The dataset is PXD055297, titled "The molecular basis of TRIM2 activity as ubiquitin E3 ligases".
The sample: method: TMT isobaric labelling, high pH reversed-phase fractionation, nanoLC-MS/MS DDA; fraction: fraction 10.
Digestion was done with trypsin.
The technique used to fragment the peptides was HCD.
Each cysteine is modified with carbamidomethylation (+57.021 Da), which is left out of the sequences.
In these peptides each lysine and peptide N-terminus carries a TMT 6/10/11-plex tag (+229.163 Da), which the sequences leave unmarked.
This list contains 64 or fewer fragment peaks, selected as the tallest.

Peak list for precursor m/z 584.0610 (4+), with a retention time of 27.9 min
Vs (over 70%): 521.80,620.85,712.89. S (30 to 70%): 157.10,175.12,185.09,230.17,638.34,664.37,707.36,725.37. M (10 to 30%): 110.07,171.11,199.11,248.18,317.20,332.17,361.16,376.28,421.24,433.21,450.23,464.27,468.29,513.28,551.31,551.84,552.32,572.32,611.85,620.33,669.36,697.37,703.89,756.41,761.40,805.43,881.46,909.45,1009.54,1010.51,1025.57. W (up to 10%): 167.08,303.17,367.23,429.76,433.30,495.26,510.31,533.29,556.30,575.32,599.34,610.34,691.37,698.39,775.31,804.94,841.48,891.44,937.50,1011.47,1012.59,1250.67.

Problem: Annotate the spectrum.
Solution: 620.85 (y11^2) | 712.89 (y13^2) | 521.80 (y9^2) | 725.37 (b5) | 230.17 (intact tag) | 638.34 (b4) | 175.12 (y1) | 664.37 (y12^2) | 707.36 (b5-18) | 157.10 (internal SP-28) | 185.09 (internal SP) | 909.45 (b7) | 697.37 (a5) | 620.33 (b4-18) | 468.29 (y4) | 551.31 (b3) | 756.41 (y14^2) | 572.32 (y10^2) | 464.27 (b2) | 611.85 (y11-18^2) | 805.43 (y15^2 13C) | 881.46 (a7) | 703.89 (y13-18^2) | 171.11 (internal PT-28) | 421.24 (y7-17^2) | 199.11 (internal PT) | 317.20 (b1) | 1025.57 (y9-17) | 110.07 (immonium H) | 841.48 (y7-17) | 610.34 (a4) | 167.08 (internal SP-18) | 891.44 (b7-18) | 804.94 (y15^2) | 533.29 (b3-18) | 429.76 (y7^2)

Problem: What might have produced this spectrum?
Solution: SFSSSPSPSPTPSPHRPPVR
Confidence: confident, 99%

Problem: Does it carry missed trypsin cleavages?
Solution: The peptide contains none.

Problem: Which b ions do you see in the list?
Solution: b1, b2, b3, b4, b5 and b7.

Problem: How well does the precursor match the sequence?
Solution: The theoretical m/z is 584.0604, which gives an error of +0.9 ppm.